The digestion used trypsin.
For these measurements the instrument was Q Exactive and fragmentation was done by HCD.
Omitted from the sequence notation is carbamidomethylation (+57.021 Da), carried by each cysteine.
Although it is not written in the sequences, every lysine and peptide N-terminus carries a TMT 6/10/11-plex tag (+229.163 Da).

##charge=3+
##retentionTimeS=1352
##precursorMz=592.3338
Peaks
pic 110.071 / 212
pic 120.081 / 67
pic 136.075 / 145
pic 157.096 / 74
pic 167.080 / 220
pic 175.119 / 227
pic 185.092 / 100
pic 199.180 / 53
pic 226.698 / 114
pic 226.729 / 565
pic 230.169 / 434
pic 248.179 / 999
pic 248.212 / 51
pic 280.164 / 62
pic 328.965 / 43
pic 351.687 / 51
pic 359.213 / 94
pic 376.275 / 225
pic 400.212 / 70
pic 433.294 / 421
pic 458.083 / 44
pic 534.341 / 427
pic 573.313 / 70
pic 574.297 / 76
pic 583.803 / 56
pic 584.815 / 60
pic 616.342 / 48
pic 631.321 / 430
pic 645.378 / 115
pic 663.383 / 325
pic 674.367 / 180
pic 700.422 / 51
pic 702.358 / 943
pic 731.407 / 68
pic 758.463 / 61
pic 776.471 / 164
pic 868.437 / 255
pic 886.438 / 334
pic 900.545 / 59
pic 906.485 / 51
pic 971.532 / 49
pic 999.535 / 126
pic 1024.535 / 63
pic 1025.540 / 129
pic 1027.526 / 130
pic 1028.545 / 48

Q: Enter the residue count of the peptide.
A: The peptide is 14 residues long.

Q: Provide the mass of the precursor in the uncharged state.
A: Using (m/z − 1.00728) × 3, the mass is 1773.980 Da.

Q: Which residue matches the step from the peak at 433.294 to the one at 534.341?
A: That is a gap of 101.047, so it matches threonine (T) (residue mass 101.048).

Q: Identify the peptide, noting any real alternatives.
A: EAGSGAPSLLETGK (prob. 0.99)

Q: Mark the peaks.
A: 376.28 (y1); 433.29 (y2); 534.34 (y3); 663.38 (y4); 776.47 (y5); 359.21 (b1); 574.30 (b4); 631.32 (b5); 702.36 (b6); 886.44 (b8); 999.54 (b9); 645.38 (y4-H2O); 758.46 (y5-H2O); 868.44 (b8-H2O); 674.37 (a6); 971.53 (a9); 157.10 (int. PS-CO); 167.08 (int. PS-H2O); 185.09 (int. PS); 230.17 (intact tag)

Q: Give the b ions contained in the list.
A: b1, b4, b5, b6, b8 and b9.